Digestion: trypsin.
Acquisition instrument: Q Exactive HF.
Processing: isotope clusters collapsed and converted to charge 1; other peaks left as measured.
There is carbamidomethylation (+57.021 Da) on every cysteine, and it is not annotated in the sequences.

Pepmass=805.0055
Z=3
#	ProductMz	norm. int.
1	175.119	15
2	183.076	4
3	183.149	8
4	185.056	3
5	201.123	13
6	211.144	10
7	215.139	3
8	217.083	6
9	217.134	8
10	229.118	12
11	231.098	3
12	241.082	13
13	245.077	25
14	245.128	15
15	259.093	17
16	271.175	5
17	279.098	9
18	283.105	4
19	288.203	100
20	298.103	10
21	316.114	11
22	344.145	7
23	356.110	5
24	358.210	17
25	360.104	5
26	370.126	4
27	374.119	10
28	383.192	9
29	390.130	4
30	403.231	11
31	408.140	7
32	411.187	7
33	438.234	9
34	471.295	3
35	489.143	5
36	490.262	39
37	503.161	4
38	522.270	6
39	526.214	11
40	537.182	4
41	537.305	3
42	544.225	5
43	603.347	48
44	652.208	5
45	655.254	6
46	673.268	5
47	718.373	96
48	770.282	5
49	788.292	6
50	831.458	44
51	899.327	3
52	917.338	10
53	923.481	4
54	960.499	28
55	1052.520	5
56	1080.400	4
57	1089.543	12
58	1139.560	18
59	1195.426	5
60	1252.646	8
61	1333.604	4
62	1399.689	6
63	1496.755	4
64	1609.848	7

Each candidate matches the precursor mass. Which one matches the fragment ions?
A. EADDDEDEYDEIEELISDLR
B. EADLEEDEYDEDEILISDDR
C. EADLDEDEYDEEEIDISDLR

Candidate C. Ion types: b and y; matched: 6 for A, 5 for B and 17 for C.

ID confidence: almost certain
Marked peaks:
175.119,y_1
288.203,y_2
403.231,y_3
490.262,y_4
603.347,y_5
718.373,y_6
831.458,y_7
960.499,y_8
1089.543,y_9
1333.604,y_11
316.114,b_3
544.225,b_5
673.268,b_6
788.292,b_7
917.338,b_8
1080.400,b_9
1195.426,b_10
271.175,y_2-NH3
183.076,b_2-H2O
298.103,b_3-H2O
411.187,b_4-H2O
526.214,b_5-H2O
655.254,b_6-H2O
770.282,b_7-H2O
899.327,b_8-H2O
201.123,internal IS
217.083,internal DE-CO
229.118,internal DL
231.098,internal EE-CO
241.082,internal EE-H2O
245.077,internal DE
259.093,internal EE
279.098,internal YD
344.145,internal DLD
356.110,internal EDE-H2O
360.104,internal DED
374.119,internal EDE
390.130,internal DEY-H2O
408.140,internal DEY
489.143,internal DEDE
503.161,internal DEEE
537.182,internal EDEY